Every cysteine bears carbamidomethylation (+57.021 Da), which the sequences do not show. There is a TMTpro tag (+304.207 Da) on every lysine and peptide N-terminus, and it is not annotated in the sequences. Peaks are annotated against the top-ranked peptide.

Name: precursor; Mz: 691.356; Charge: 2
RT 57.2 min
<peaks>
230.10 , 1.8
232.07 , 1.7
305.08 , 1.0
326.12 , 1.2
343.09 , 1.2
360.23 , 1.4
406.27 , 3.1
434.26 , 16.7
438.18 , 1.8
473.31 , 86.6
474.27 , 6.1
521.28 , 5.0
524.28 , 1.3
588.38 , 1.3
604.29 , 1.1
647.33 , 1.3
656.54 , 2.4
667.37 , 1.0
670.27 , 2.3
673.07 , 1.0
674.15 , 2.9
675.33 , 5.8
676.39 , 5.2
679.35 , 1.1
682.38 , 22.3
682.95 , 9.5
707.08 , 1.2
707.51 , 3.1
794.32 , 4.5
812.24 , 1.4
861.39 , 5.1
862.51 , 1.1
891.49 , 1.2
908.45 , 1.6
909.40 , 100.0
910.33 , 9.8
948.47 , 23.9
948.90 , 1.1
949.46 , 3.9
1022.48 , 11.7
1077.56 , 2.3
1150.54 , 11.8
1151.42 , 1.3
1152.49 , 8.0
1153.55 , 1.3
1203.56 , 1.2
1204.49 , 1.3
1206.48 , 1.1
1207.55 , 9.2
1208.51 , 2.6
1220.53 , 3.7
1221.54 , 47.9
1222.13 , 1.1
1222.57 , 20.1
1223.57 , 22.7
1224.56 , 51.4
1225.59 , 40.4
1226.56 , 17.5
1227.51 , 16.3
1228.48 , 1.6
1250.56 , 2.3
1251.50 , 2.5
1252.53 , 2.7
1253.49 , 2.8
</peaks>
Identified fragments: y2 +GR 232.07, y4 +LQ 473.31, y6 +SD 675.33, y7 +W 861.39, y8 +S 948.47, b1 +E 434.26, b2 +S 521.28, b3 +W 707.51, b4 +S 794.32, b5 +D 909.40, b6 +L 1022.48, b7 +Q 1150.54, b8 +G 1207.55, a1 406.27, precursor-H2O^2+ 682.38, y4 isotope 474.27, y7 isotope 862.51, b5 isotope 910.33, b7 isotope 1151.42, b8 isotope 1208.51
Ranking:
#1 ESWSDLQGR - confident, 99%
Chemical formula: C53[13C]7H93N15[15N]2O20 | Cleavages seen: 8 of 8 | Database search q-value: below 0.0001 | Protein: DUF5667 domain-containing protein (KY5_4535c, A0A291QDM1) | Organism: Streptomyces formicae

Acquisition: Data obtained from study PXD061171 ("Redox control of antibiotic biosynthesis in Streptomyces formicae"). Sample species: Streptomyces formicae. Digest: trypsin. Mass spectrometer: Orbitrap Eclipse. Fragmentation method: CID. Low-resolution MS/MS; allow 0.5 m/z on fragment masses.